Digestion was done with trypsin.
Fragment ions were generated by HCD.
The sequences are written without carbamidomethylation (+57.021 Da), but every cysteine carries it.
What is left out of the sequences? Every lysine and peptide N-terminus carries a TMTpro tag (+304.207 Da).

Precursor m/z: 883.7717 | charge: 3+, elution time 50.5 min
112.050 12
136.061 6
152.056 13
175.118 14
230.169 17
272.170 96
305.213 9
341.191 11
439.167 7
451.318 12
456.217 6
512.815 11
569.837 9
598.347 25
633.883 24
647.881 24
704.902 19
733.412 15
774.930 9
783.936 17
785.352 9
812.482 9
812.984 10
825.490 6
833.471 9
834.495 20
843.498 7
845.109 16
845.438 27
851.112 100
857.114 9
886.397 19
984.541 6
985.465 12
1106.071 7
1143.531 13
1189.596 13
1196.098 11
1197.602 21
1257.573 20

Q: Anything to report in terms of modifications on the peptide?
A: Yes: phosphorylation on S18.

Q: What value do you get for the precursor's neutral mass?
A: The calculation (m/z − 1.00728) × 3 returns 2648.293 Da.

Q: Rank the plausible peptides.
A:
1. KGTENGVNGTVTSNGADS[+79.9663]PR: 99%

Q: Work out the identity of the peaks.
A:
y1 +R: 175.118
y2 +P: 272.170
y3 +S[+79.9663]: 439.167
b4++: 512.815
b5++ +N: 569.837
b6++ +G: 598.347
b7++ +V: 647.881
b8++ +N: 704.902
b9++ +G: 733.412
b10++ +T: 783.936
b11++ +V: 833.471
b17++: 1106.071
y3-H3PO4: 341.191
y4-H3PO4: 456.217
y8-H3PO4: 785.352
y9-H3PO4: 886.397
y10-H3PO4: 985.465
y12-H3PO4: 1143.531
y13-H3PO4: 1257.573
b10-H2O++: 774.930
precursor-H3PO4+++: 851.112
tag ion: 305.213

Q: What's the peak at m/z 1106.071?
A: m/z 1106.071 = b17++; the first 17 residues (KGTENGVNGTVTSNGAD), charge 2+.

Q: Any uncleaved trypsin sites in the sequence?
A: The missed-cleavage count is 1, with no cut after K1.